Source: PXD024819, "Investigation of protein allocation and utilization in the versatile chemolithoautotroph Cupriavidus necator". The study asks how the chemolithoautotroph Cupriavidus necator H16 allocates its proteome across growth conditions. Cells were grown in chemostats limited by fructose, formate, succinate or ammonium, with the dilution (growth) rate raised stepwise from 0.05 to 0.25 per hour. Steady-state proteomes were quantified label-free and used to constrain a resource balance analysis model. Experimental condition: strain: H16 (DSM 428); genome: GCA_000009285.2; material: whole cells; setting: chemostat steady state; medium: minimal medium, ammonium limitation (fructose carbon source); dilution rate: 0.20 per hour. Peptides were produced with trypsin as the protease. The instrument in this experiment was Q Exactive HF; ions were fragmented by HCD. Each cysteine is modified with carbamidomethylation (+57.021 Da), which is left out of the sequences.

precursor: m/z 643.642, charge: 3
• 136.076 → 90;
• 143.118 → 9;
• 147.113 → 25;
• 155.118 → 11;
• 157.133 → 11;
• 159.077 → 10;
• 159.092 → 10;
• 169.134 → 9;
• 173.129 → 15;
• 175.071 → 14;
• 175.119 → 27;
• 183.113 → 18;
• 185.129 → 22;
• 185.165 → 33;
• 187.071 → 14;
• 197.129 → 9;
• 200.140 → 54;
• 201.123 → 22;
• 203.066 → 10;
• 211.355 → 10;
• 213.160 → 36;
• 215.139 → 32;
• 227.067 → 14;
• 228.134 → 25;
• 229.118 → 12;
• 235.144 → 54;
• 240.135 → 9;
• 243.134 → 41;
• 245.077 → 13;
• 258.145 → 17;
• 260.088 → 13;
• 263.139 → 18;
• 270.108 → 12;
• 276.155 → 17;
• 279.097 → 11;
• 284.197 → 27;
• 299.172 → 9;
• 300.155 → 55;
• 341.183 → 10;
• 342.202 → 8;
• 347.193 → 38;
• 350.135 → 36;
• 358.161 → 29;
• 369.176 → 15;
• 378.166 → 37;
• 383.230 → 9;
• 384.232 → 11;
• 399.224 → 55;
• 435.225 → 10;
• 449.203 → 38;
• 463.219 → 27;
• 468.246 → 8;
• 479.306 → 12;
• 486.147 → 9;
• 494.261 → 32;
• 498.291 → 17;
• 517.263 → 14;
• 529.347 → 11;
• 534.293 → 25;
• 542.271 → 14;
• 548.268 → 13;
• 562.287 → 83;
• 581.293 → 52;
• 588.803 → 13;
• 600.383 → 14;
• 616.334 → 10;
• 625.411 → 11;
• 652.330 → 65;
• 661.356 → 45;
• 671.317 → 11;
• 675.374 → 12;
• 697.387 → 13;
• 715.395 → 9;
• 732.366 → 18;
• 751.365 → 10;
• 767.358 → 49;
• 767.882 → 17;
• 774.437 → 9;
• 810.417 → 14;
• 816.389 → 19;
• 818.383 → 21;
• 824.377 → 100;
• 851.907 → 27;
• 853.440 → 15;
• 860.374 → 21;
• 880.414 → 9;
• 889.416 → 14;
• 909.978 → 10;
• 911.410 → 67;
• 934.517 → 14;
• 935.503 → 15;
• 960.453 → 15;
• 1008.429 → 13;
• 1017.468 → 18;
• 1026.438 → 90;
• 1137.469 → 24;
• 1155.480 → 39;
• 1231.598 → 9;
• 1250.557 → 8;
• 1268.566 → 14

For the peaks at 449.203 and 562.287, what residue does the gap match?
The match is leucine or isoleucine (L/I): gap 113.084, residue mass 113.084.

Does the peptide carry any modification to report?
No, none.

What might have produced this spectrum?
* VYDALVLEDSGDASFAEK	secure, 99%

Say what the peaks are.
136.08 → imm(Y)
147.11 → y1
157.13 → int(AL-CO)
159.08 → int(AS)
175.07 → int(DS-CO)
185.13 → int(AL)
185.17 → int(LV-CO)
187.07 → int(DA)
203.07 → int(DS)
213.16 → int(LV)
215.14 → int(LE-CO)
227.07 → int(ED-H2O)
235.14 → a2
243.13 → int(LE)
245.08 → int(ED)
258.15 → y2-H2O
260.09 → int(DSG)
263.14 → b2
276.16 → y2
279.10 → int(YD)
284.20 → int(ALV)
300.16 → int(DAL)
342.20 → int(VLE)
347.19 → y3
350.14 → int(YDA)
358.16 → int(LED)
378.17 → b3
399.22 → int(DALV)
449.20 → b4
463.22 → int(YDAL)
494.26 → y4
534.29 → a5
562.29 → b5
581.29 → y5
652.33 → y6
661.36 → b6
767.36 → y7
774.44 → b7
824.38 → y8
911.41 → y9
1008.43 → y10-H2O
1026.44 → y10
1137.47 → y11-H2O
1155.48 → y11
1250.56 → y12-H2O
1268.57 → y12

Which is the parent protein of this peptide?
ATP synthase subunit beta (atpD, Q0K5M7), residues 26 to 43.

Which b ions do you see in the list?
b2, b3, b4, b5, b6 and b7.

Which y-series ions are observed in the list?
y1, y2, y3, y4, y5, y6, y7, y8, y9, y10, y11 and y12.